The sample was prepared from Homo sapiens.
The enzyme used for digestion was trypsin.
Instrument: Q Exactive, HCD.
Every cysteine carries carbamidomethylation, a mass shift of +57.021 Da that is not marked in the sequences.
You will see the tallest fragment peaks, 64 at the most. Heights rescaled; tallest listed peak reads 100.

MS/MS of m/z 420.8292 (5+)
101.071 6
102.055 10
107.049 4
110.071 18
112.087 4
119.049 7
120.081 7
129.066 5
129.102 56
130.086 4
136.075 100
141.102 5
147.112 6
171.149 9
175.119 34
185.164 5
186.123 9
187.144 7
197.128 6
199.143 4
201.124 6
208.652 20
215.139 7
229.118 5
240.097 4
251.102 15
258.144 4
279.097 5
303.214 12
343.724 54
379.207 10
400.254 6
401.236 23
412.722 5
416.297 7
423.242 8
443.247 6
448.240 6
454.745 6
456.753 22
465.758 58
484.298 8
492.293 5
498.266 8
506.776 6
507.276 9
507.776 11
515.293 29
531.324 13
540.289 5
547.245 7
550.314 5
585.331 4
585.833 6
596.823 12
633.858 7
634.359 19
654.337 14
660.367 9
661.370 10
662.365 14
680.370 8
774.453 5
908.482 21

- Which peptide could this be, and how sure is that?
  IQHLSTIDYVEDGKGIRR - 99%

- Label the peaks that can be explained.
  136.075 -> immonium Y | 465.758 -> y8++ | 343.724 -> y6++ | 175.119 -> y1+ | 515.293 -> y9++ | 401.236 -> y7++ | 456.753 -> y8-H2O++ | 908.482 -> b8+ | 110.071 -> immonium H | 251.102 -> DY-CO internal | 654.337 -> y11++ | 662.365 -> b6-H2O+ | 596.823 -> y10++ | 379.207 -> b3+ | 102.055 -> immonium E | 186.123 -> GK internal | 680.370 -> b6+ | 484.298 -> y4-NH3+ | 187.144 -> TI-CO internal | 215.139 -> TI internal | 101.071 -> immonium Q | 201.124 -> LS internal | 454.745 -> b8++ | 197.128 -> TI-H2O internal | 506.776 -> y9-NH3++ | 229.118 -> ID internal | 492.293 -> b4+ | 279.097 -> DY internal | 112.087 -> immonium R-NH3

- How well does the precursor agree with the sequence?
  The calculated m/z is 420.8297, so the error is -1.3 ppm.

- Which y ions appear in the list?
  y1, y6, y7, y8, y9, y10 and y11.

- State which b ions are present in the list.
  b3, b4, b6 and b8.